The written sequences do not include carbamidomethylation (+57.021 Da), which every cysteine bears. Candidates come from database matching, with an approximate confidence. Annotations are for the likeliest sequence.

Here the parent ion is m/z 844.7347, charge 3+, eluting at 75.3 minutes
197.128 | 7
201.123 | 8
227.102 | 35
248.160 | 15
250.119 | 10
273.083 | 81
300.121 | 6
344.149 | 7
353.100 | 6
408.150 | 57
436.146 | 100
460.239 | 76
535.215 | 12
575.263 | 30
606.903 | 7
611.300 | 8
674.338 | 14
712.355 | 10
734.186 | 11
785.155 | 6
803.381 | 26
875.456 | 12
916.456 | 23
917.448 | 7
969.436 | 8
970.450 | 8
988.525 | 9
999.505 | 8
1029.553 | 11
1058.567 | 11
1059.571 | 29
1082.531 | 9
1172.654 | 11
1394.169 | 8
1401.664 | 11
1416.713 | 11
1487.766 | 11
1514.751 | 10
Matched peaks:
197.128: VP internal
227.102: PE internal
248.160: y2
273.083: b2
408.150: a3
436.146: b3
460.239: y4
535.215: b4
575.263: y5
674.338: y6
803.381: y7
916.456: y8
999.505: y18^2+
1029.553: y9
1401.664: y12
1514.751: y13
Leading candidate: [Carbamyl]-DNYVPEVSALDQEIIEVDPDTK
Reliability: very strong
Mods: carbamylation on the N-terminus
Calculated monoisotopic mass: 2531.1915 Da
Matched intensity: 71%
Source protein: Small ribosomal subunit protein eS17 (RPS17, P08708)
Protein's organism: Homo sapiens
Residues the ladder does not order: D1-N2, P5-A9, D11-E13, P19-D20, T21-K22

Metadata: Species of origin: Homo sapiens. Sample conditions: strain: HCA2-hTert; material: primary fibroblasts; genotype: wild type; treatment: heavy SILAC labeling (13C6 Arg, 13C6 Lys); time: 4 days of labeling; medium: SILAC MEM with 15% dialyzed FBS; setting: confluent quiescent culture; fraction: 2. Enzyme used for proteolysis: trypsin. Fragmentation type: HCD.